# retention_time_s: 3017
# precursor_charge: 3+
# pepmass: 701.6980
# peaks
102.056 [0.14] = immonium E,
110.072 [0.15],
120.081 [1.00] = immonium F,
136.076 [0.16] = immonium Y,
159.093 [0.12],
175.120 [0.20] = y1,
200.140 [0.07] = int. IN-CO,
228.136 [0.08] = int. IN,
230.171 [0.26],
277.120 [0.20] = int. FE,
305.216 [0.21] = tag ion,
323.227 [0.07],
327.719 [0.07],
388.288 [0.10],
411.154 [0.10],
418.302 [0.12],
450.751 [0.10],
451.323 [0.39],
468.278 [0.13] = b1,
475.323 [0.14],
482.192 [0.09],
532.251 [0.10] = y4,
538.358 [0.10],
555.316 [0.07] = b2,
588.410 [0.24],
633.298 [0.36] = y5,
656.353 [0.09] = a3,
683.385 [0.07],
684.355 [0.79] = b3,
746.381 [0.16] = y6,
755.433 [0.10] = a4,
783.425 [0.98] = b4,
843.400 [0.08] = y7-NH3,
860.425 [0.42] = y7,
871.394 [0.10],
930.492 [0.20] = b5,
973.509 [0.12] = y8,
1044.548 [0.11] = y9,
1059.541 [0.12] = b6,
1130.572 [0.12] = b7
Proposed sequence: [TMTpro]-YSEVFEAINITNNER (confident)
Calculated monoisotopic mass: 2102.0605 Da
Bond coverage: 12 of 14
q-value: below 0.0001
From protein: Casein kinase II subunit alpha' (Csnk2a2, O54833)
Position in protein: 51-65
Taxon: Mus musculus
Measured neutral mass: 2102.072 Da

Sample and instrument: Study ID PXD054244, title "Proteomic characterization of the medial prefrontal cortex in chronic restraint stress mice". Sample organism: Mus musculus. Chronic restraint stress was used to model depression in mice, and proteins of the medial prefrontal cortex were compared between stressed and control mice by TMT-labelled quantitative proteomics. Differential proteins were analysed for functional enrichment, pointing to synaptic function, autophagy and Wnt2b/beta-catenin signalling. Conditions of this sample: material: medial prefrontal cortex. Digestion: trypsin. The instrument in this experiment was Orbitrap Fusion Lumos.